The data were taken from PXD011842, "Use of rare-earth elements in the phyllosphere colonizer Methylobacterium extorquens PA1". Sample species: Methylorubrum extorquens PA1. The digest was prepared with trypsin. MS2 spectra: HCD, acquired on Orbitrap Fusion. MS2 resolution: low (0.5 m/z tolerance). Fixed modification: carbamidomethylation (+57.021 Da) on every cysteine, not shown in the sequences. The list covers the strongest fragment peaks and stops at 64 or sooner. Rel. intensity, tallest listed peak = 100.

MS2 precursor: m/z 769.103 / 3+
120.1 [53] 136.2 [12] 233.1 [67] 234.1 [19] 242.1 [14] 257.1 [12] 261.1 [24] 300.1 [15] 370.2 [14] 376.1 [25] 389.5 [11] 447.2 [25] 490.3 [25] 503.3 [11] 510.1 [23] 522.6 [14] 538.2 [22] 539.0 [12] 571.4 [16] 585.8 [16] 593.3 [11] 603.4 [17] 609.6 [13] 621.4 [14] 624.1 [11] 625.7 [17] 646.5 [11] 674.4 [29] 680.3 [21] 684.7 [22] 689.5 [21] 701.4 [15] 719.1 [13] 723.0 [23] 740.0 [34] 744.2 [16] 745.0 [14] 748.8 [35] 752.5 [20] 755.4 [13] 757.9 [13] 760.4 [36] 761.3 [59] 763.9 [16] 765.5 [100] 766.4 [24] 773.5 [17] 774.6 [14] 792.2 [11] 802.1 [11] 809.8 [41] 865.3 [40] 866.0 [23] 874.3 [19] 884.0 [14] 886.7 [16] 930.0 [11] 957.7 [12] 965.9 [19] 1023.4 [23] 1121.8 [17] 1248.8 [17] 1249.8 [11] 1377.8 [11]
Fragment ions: {"120.1": "imm. F", "233.1": "a2", "257.1": "y2-H2O", "261.1": "b2", "376.1": "b3", "447.2": "b4", "490.3": "y4", "593.3": "b11++", "603.4": "y5", "674.4": "y6", "701.4": "b13-H2O++", "757.9": "b14-H2O++", "773.5": "y7", "809.8": "y15++", "930.0": "y17++", "957.7": "y9", "965.9": "y18++", "1023.4": "y19++", "1248.8": "y12", "1249.8": "y12 M+1"}
Best match: FIDALQQIQGAYAIVALTNKK (prob. 0.99)
Mods: none
Bonds covered: 11 of 20
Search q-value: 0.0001
Measured neutral mass: 2304.287 Da